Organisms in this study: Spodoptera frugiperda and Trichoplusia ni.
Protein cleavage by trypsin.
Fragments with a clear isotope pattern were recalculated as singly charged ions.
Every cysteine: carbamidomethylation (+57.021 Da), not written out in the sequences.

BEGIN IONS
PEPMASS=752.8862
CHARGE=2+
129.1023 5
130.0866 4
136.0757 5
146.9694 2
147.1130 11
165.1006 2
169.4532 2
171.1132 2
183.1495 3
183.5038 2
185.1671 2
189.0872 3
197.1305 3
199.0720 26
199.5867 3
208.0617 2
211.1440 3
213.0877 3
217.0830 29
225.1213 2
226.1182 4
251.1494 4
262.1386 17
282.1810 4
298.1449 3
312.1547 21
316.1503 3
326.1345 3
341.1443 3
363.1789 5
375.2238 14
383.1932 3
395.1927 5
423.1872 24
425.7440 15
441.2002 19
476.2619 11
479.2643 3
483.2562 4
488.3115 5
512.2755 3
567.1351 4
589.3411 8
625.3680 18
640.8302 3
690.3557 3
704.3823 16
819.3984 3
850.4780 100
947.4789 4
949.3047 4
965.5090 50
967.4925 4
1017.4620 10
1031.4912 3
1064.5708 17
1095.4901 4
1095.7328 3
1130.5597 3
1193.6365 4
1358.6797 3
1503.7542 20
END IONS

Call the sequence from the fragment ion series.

The neutral mass of the precursor (m/z 752.8862, 2+) is 1503.758 Da.

From a start of water plus a proton (19.018), the y ions read from the C-terminal end:
y1 147.1130: +128.0952 = K
y2 262.1386: +115.0256 = D
y3 375.2238: +113.0852 = L/I
y4 488.3115: +113.0877 = L/I
y5 625.3680: +137.0565 = H
y7 850.4780: +225.1100 = a gap that may be P + Q (this step gives no order)
y8 965.5090: +115.0310 = D
y9 1064.5708: +99.0618 = V
Taking the last y ion from MH+ leaves 440.19 = residues left unassigned

Start at 1.007 (a proton) and follow the b series from the N-terminus:
b? 225.1213: +224.1140 = residues left unassigned
b? 312.1547: +87.0334 = S
b? 441.2002: +129.0455 = E
b? 1017.4620: +576.2618 = residues left unassigned
b? 1130.5597: +113.0977 = L/I
b? 1358.6797: +228.1200 = a gap that may be D + L/I, or E + V (this step gives no order)
How far from the last b ion to MH+ minus water? 128.07 = K

Putting the steps together: [gap 224.1140]SEVD[gap 225.1100]HLLDK. This is not a full sequence. Leu and Ile weigh the same, so both are written L.

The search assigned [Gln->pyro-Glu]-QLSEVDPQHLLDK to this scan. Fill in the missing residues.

The gap of 224.1140 is [Gln->pyro-Glu]-QL, calculated 224.116.
The gap of 225.1100 is PQ, calculated 225.111.
Whole peptide: calculated 1503.757 Da, measured 1503.758.

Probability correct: 0.99
Peaks accounted for:
ion	m/z
y1-H2O	129.10
y1-NH3	130.09
y1	147.11
SE-CO internal	189.09
a2	197.13
SE-H2O internal	199.07
DP internal	213.09
SE internal	217.08
b2	225.12
PQ internal	226.12
HL internal	251.15
y2	262.14
b3	312.15
SEV internal	316.15
DPQ internal	341.14
PQH internal	363.18
y3	375.22
b4-H2O	423.19
y7++	425.74
b4	441.20
PQHL internal	476.26
HLLD internal	479.26
y8++	483.26
y4	488.31
y5	625.37
y11++	640.83
y7	850.48
y8-H2O	947.48
y8	965.51
b9	1017.46
y9	1064.57
b10	1130.56
y10	1193.64
b12	1358.68